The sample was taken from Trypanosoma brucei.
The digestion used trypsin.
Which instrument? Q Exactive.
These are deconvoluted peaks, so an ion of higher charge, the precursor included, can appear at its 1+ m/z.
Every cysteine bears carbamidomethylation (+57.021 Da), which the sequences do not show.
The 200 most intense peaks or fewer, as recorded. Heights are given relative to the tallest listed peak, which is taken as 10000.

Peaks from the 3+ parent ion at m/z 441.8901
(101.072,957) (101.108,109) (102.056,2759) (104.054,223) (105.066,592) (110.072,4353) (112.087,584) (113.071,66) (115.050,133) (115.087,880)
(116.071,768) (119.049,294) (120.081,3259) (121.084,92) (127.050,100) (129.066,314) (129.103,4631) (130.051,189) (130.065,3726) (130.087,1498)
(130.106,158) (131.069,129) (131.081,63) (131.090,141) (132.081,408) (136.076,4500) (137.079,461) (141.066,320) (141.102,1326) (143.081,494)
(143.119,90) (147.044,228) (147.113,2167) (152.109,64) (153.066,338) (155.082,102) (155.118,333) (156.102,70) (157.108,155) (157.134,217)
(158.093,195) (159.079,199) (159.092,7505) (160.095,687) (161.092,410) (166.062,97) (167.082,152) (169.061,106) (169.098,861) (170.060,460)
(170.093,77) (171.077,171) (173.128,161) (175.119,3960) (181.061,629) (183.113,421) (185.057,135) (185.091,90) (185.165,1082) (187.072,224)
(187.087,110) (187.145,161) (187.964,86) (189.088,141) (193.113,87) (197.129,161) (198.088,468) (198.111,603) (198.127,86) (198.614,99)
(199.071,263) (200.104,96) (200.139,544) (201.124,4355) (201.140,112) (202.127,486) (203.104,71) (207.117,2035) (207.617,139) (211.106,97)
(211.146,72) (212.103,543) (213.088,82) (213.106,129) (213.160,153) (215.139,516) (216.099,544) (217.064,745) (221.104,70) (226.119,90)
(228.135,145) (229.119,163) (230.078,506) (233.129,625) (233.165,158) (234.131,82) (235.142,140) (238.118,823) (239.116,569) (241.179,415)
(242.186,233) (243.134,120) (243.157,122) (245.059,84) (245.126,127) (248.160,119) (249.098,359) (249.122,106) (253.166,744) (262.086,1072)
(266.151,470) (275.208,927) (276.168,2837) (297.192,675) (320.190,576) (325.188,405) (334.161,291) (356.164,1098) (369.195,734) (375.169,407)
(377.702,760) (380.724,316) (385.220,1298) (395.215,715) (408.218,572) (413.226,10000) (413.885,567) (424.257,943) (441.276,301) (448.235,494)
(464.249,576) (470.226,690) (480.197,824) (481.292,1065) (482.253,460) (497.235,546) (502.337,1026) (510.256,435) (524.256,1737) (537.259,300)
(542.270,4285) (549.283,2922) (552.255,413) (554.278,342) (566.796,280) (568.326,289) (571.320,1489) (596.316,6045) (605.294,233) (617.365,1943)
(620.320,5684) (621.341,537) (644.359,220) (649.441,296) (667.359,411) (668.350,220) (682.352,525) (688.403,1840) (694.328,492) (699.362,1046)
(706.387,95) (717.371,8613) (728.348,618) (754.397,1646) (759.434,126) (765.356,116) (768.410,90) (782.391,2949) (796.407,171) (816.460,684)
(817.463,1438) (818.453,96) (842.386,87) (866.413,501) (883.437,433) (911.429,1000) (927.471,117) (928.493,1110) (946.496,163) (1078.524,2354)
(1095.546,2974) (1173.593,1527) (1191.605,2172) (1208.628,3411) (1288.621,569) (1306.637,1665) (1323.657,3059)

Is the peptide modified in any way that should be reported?
No, none to report.

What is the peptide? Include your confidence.
DIRPNWEHTR
P(correct): 99%

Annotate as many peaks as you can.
[(102.056, "imm(E)"), (110.072, "imm(H)"), (112.087, "imm(R-NH3)"), (157.108, "y1-H2O"), (158.093, "y1-NH3"), (159.092, "imm(W)"), (160.095, "imm(W) 13C"), (175.119, "y1"), (193.113, "b3²⁺"), (198.111, "y3-H2O²⁺"), (198.614, "y3-H2O²⁺ 13C"), (201.124, "a2"), (202.127, "a2 13C"), (207.117, "y3²⁺"), (207.617, "y3²⁺ 13C"), (211.106, "b2-H2O"), (212.103, "internal-PN"), (213.106, "internal-PN 13C"), (221.104, "internal-HT-H2O"), (229.119, "b2"), (233.129, "b4-NH3²⁺"), (239.116, "internal-HT"), (276.168, "y2"), (356.164, "y5-NH3²⁺"), (385.220, "b3"), (395.215, "y3-H2O"), (413.226, "y3"), (470.226, "y7²⁺"), (481.292, "internal-IRPN"), (524.256, "y4-H2O"), (542.270, "y4"), (568.326, "a5"), (596.316, "b5"), (728.348, "y5"), (754.397, "a6"), (782.391, "b6"), (842.386, "y6"), (1078.524, "y8-NH3"), (1095.546, "y8"), (1191.605, "y9-NH3"), (1208.628, "y9"), (1323.657, "prec")]